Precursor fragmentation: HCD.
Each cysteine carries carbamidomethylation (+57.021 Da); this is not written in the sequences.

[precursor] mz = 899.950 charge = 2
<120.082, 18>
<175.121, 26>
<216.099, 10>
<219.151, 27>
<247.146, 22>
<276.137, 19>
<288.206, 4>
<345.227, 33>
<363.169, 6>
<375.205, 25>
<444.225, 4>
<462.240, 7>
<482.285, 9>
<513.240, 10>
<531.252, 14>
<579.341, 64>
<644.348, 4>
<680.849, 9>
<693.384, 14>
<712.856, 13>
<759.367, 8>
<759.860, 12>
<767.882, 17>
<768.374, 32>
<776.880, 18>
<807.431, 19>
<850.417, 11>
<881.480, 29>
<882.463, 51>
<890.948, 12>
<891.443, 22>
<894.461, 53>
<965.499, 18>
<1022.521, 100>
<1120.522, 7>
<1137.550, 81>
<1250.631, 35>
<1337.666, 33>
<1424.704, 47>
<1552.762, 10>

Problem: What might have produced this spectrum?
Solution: VFQSSLDGASNNPHGLR
Confidence: very high, 99%

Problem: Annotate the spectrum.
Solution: 120.08 = immonium F, 175.12 = y1, 216.10 = internal-QS, 219.15 = a2, 247.15 = b2, 276.14 = internal-FQ, 288.21 = y2, 345.23 = y3, 363.17 = internal-FQS, 375.21 = b3, 444.23 = b4-H2O, 462.24 = b4, 482.29 = y4, 579.34 = y5, 644.35 = b6-H2O, 693.38 = y6, 712.86 = y14++, 759.37 = b7-H2O, 767.88 = y15-H2O++, 768.37 = y15-NH3++, 776.88 = y15++, 807.43 = y7, 850.42 = y16++, 890.95 = prec-H2O++, 891.44 = prec-NH3++, 894.46 = y8, 965.50 = y9, 1022.52 = y10, 1120.52 = y11-NH3, 1137.55 = y11, 1250.63 = y12, 1337.67 = y13, 1424.70 = y14, 1552.76 = y15

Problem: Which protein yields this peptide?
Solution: Melanoma-associated antigen B10 (MAGEB10, Q96LZ2), residues 49 to 65.